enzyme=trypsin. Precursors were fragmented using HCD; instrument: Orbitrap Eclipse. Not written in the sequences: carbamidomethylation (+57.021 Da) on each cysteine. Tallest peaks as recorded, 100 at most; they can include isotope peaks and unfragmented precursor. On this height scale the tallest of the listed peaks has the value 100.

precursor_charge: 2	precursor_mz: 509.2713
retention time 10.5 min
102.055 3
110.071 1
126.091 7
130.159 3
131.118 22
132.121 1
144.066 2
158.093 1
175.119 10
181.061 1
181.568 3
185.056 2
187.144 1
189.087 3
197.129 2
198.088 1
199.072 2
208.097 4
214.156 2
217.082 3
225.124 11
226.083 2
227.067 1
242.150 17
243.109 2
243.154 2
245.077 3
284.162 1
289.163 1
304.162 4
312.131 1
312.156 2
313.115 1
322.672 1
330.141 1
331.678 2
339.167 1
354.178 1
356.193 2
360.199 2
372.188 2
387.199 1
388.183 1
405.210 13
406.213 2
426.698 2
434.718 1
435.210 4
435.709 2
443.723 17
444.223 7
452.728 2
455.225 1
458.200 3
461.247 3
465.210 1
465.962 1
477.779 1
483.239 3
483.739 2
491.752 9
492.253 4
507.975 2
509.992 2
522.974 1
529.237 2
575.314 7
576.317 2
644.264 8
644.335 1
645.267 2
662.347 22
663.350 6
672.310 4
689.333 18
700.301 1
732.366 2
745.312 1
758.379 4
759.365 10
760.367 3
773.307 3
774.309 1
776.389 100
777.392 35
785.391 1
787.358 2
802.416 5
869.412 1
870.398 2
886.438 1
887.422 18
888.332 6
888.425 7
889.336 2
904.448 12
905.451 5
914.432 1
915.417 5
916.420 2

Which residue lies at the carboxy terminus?
Arginine, symbol R.

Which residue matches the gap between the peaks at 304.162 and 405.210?
That is a gap of 101.048, so it matches threonine (T) (residue mass 101.048).

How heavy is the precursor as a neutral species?
That works out to 1016.528 Da: (m/z − 1.00728) × 2.

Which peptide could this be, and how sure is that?
LQNSK[+42.0106]TER
Certainty: 0.99

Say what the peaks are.
175.119 = y1 | 304.162 = y2 | 405.210 = y3 | 575.314 = y4 | 662.347 = y5 | 331.678 = y5²⁺ | 776.389 = y6 | 904.448 = y7 | 452.728 = y7²⁺ | 242.150 = b2 | 356.193 = b3 | 158.093 = y1-NH3 | 387.199 = y3-H2O | 388.183 = y3-NH3 | 644.335 = y5-H2O | 322.672 = y5-H2O²⁺ | 758.379 = y6-H2O | 759.365 = y6-NH3 | 886.438 = y7-H2O | 887.422 = y7-NH3 | 443.723 = y7-H2O²⁺ | 225.124 = b2-NH3 | 339.167 = b3-NH3 | 214.156 = a2 | 243.109 = internal QN | 312.131 = internal QNS-H2O | 330.141 = internal QNS | 354.178 = internal NSK[+42.0106]-H2O | 372.188 = internal NSK[+42.0106] | 102.055 = imm E | 126.091 = imm K(ac)-NH3 | 243.154 = b2 isotope | 406.213 = y3 isotope | 444.223 = y7-H2O²⁺ isotope | 576.317 = y4 isotope | 663.350 = y5 isotope | 760.367 = y6-NH3 isotope | 777.392 = y6 isotope | 888.425 = y7-NH3 isotope | 905.451 = y7 isotope

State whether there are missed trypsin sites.
The peptide contains none.

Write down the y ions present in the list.
y1, y2, y3, y4, y5, y6 and y7.

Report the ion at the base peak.
The m/z 776.389 peak is y6, meaning the last 6 residues (NSKTER), charge 1+.